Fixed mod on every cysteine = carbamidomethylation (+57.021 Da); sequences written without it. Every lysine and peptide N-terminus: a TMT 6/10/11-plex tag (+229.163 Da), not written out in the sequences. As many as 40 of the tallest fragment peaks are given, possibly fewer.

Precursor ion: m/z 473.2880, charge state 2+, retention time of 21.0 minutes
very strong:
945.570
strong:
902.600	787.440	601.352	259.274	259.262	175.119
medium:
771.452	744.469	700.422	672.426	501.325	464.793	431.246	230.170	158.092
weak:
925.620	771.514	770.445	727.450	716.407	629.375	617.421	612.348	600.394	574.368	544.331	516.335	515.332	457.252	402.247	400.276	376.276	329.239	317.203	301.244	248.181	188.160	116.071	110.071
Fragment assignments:
175.12: y1+
402.25: y4+
515.33: y5+
629.38: y6+
317.20: b1+
431.25: b2+
544.33: b3+
601.35: b4+
700.42: b5+
771.45: b6+
158.09: y1-NH3+
612.35: y6-NH3+
516.34: a3+
672.43: a5+
945.57: precursor+
230.17: cleaved tag
Shortlist:
  SNIGVAR, secure
Mods: only the fixed ones | Elemental formula: C37[13C]4H73N12[15N]O12 | Calculated mass: 944.5606 Da | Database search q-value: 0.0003 | Source protein: Protein translocase subunit SecDF (secDF, O32047) | Location: 522-528 | Precursor neutral mass: 944.561 Da

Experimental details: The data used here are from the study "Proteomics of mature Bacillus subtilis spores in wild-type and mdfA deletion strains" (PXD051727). Sample: Bacillus subtilis PY79. The sample: strain: PY79; material: mature spores; extract: high pH reversed-phase peptide fraction; fraction: 5. Enzyme: trypsin. Data were collected on Orbitrap Fusion.